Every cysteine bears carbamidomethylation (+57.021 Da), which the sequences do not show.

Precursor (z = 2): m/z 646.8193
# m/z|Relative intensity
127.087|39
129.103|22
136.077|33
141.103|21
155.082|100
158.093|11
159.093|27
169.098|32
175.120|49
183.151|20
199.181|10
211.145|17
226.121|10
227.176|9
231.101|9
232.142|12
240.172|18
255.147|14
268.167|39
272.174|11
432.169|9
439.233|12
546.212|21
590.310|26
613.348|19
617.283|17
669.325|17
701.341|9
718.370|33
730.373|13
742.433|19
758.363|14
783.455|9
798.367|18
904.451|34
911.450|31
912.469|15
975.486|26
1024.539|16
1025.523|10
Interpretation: YGPAWQCVVGR - 99%
PTMs: only the fixed ones
Formula: C58H85N17O15S
Monoisotopic mass: 1291.6132 Da
Precursor error: +8.4 ppm
Cleavages seen: 6 of 10
Measured neutral mass: 1291.624 Da
Ion assignments: y1 175.120; y2 232.142; y5 590.310; y6 718.370; y7 904.451; y8 975.486; y1-NH3 158.093; y6-NH3 701.341; int GPA 226.121; int AWQC 546.212; imm(Y) 136.077; imm(W) 159.093
Probably co-isolated: GPLLLETETYR (2+), giving b2 155.082; b3 268.167; y3 439.233; y5 669.325; y6 798.367; y7 911.450; y8 1024.539

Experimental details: The study covers Rattus norvegicus and Clonorchis sinensis. Proteolysis: trypsin. The spectra were recorded on LTQ Orbitrap Elite.